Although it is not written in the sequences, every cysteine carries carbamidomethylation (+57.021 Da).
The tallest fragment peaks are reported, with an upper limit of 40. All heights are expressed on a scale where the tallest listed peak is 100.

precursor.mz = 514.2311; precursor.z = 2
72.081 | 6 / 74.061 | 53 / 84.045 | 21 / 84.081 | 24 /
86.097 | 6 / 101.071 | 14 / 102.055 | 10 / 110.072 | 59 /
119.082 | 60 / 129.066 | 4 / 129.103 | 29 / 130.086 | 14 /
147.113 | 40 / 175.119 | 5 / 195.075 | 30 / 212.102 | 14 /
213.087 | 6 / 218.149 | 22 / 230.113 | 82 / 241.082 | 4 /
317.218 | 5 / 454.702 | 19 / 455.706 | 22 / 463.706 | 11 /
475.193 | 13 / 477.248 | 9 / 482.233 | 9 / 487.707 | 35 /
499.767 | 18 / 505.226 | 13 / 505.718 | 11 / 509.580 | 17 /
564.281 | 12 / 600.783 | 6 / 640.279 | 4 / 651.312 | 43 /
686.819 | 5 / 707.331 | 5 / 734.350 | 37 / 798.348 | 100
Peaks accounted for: y1 +K = 147.113; y2 +A = 218.149; y3 +V = 317.218; y4 +C = 477.248; y5 +S = 564.281; y6 +S = 651.312; y7 +M[+15.9949] = 798.348; y8++ +Q = 463.706; b2 +TQ = 230.113; y1-H2O = 129.103; y1-NH3 = 130.086; y7-CH4SO = 734.350; y8-H2O++ = 454.702; b2-H2O = 212.102; b2-NH3 = 213.087; a1 = 74.061; parent-CH4SO++ = 482.233; parent-H2O++ = 505.226; parent-NH3++ = 505.718; immonium V = 72.081; immonium Q-NH3 = 84.045; immonium K-NH3 = 84.081; immonium Q = 101.071
Candidate peptides:
1) TQM[+15.9949]SSCVAK [high]
Mods: oxidation on M3; Molecular formula: C39H70N12O16S2; Calculated mass: 1026.4474 Da; Error: +0.2 ppm; Explained intensity: 66%; Bonds covered: 8 of 8; Protein match: Cytoskeleton-associated protein 5 (CKAP5, Q14008); Location: 1198-1206; Neutral mass: 1026.448 Da; Residues whose order the peaks leave open: none

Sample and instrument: The biological source of the sample is Homo sapiens. The sample: strain: U2OS; treatment: hydroxyurea; time: 24 h; extract: His10-SUMO-2 conjugate purification (denaturing). Digestion of the proteins employed trypsin. The experiment used HCD for fragmentation.